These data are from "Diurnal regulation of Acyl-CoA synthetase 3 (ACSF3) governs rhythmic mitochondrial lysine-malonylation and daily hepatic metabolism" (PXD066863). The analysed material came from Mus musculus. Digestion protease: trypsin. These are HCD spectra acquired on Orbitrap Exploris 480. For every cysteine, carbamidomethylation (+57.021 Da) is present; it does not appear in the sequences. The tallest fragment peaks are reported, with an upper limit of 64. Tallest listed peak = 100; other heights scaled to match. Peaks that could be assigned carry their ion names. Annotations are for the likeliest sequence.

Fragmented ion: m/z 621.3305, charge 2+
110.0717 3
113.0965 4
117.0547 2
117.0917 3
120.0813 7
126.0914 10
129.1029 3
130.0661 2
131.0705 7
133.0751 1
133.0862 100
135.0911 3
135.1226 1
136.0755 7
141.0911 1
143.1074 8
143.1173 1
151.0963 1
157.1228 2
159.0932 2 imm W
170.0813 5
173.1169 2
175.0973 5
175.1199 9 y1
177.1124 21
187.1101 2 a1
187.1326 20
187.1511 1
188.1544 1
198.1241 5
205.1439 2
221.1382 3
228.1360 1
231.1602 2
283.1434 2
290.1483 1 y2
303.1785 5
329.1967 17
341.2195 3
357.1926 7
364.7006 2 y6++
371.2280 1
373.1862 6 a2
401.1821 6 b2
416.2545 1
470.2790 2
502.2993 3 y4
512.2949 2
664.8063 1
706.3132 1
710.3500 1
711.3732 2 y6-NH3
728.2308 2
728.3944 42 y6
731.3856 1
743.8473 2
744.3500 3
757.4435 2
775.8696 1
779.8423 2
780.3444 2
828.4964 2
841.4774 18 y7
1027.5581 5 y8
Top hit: K(+86.00)WLPELVDR
How sure: almost certain, 99%
PTMs: malonylation on K1
Molecular formula: C57H88N14O17
Calculated monoisotopic mass: 1240.6452 Da
Backbone bonds with an ion: 6 of 8
Protein: Methylmalonate-semialdehyde/malonate-semialdehyde dehydrogenase [acylating], mitochondrial (Aldh6a1, Q9EQ20)
Residues: 331-339
Protein's organism: Mus musculus